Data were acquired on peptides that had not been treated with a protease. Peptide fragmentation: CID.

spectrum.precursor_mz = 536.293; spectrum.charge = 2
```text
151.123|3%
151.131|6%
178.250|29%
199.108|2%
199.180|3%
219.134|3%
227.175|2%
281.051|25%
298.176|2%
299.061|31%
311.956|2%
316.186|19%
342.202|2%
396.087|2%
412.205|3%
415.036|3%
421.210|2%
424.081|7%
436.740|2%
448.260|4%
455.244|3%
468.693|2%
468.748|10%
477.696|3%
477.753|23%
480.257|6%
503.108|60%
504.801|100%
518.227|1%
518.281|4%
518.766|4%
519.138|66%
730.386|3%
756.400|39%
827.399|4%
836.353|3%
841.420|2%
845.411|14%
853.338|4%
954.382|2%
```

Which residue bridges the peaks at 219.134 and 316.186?
The observed gap, 97.052, agrees with the residue mass of proline (P), 97.053.

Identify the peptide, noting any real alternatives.
  ILDSRGNPTV, 0.99

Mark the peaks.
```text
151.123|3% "n/a"
151.131|6% "n/a"
178.250|29% "n/a"
199.108|2% "n/a"
199.180|3% "a_2"
219.134|3% "y_2"
227.175|2% "b_2"
281.051|25% "n/a"
298.176|2% "y_3-H2O"
299.061|31% "n/a"
311.956|2% "n/a"
316.186|19% "y_3"
342.202|2% "b_3"
396.087|2% "n/a"
412.205|3% "n/a"
415.036|3% "n/a"
421.210|2% "n/a"
424.081|7% "n/a"
436.740|2% "n/a"
448.260|4% "n/a"
455.244|3% "n/a"
468.693|2% "n/a"
468.748|10% "b_9-H2O++"
477.696|3% "n/a"
477.753|23% "b_9++"
480.257|6% "n/a"
503.108|60% "n/a"
504.801|100% "n/a"
518.227|1% "n/a"
518.281|4% "n/a"
518.766|4% "n/a"
519.138|66% "n/a"
730.386|3% "y_7"
756.400|39% "b_7"
827.399|4% "y_8-H2O"
836.353|3% "n/a"
841.420|2% "n/a"
845.411|14% "y_8"
853.338|4% "n/a"
954.382|2% "n/a"
```

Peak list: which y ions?
y2, y3, y7 and y8.

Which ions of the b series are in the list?
b2, b3, b7 and b9.

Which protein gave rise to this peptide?
Gamma-enolase (ENO2, P09104), residues 11 to 20 (shared; other genes: 1).